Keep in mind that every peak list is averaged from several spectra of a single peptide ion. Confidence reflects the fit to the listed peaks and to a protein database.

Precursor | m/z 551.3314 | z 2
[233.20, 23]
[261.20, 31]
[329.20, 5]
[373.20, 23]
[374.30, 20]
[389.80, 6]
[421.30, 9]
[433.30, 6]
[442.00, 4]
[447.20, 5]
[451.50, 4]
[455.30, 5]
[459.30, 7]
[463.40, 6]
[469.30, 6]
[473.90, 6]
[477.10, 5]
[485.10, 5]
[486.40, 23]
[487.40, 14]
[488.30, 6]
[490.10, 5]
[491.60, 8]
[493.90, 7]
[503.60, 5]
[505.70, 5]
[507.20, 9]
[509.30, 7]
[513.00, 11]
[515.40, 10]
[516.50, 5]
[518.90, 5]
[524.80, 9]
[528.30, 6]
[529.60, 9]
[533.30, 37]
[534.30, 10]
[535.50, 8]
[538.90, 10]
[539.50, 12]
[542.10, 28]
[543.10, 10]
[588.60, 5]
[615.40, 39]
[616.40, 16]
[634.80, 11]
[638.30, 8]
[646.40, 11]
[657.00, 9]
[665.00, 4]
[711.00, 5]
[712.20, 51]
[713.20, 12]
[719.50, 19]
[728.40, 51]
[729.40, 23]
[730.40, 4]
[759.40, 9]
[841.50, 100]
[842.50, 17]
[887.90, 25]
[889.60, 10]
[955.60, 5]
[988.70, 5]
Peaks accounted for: 373.20 is y3 +PEK; 486.40 is y4 +I; 615.40 is y5 +E; 728.40 is y6 +L; 841.50 is y7 +L; 421.30 is y7²⁺; 988.70 is y8 +F; 261.20 is b2 +LF; 374.30 is b3 +L; 487.40 is b4 +L; 955.60 is b8; 233.20 is a2; 488.30 is b4 M+1; 842.50 is y7 M+1
Candidate peptides:
#1 LFLLEIPEK: 99%
PTMs: none | Molecular formula: C54H88N10O14 | Share of listed intensity explained: 42% | Taxon: Schizosaccharomyces pombe | Residues whose order the peaks leave open: P7-E8

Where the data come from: The sample under study is from Schizosaccharomyces pombe. These are CID spectra. MS2 resolution: low (0.5 m/z tolerance).